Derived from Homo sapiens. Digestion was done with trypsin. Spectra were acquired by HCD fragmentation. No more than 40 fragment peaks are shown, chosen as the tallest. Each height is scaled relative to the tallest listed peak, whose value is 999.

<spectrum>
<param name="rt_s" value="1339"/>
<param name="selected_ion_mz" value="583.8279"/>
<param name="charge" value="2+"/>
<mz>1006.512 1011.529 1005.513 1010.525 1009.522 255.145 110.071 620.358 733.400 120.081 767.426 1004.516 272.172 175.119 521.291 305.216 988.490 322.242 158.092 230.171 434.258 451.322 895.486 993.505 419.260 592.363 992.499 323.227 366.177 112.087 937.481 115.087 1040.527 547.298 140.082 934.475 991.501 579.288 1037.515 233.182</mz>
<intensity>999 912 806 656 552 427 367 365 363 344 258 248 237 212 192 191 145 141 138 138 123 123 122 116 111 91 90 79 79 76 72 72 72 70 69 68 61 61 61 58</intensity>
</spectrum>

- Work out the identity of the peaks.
  175.119 (y1 +R), 272.172 (y2 +P), 547.298 (y4 +FQ), 733.400 (y6 +SV), 434.258 (b1 +[TMTpro]-E), 521.291 (b2 +S), 620.358 (b3 +V), 767.426 (b4 +F), 895.486 (b5 +Q), 158.092 (y1-NH3), 255.145 (y2-NH3), 592.363 (a3), 112.087 (imm(R-NH3)), 120.081 (imm(F)), 305.216 (whole tag)

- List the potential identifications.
  1. [TMTpro]-ESVFQPR | 99%

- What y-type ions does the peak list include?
  y1, y2, y4 and y6.